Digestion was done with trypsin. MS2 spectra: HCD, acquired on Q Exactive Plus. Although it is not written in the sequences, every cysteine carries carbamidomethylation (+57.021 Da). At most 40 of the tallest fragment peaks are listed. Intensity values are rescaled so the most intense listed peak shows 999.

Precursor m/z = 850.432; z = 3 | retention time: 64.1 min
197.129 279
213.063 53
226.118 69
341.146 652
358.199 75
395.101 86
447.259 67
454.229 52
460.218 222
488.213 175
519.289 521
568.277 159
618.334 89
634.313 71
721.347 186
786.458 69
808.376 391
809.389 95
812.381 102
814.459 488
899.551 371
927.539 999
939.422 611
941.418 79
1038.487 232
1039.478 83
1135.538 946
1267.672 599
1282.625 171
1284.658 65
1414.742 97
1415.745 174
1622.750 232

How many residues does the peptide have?
Peptide length = 24 residues.

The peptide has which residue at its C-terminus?
R (arginine).

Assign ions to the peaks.
- 519.289: y5
- 634.313: y6
- 721.347: y7
- 808.376: y8
- 939.422: y9
- 1038.487: y10
- 1135.538: y11
- 568.277: y11++
- 1282.625: y12
- 1622.750: y16
- 618.334: b5
- 358.199: b6++
- 814.459: b7
- 927.539: b8
- 1267.672: b12
- 1414.742: b13
- 786.458: a7
- 899.551: a8
- 197.129: internal PV
- 226.118: internal PAG
- 341.146: internal PAGD
- 488.213: internal PAGDF

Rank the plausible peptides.
SRFNLPVLPAGDFPVMSSDGLSSR, probability 99%

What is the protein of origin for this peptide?
Beta sliding clamp (dnaN, B8GXP6), residues 105 to 128.

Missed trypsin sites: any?
Missed cleavages: 1; C-terminal to R2.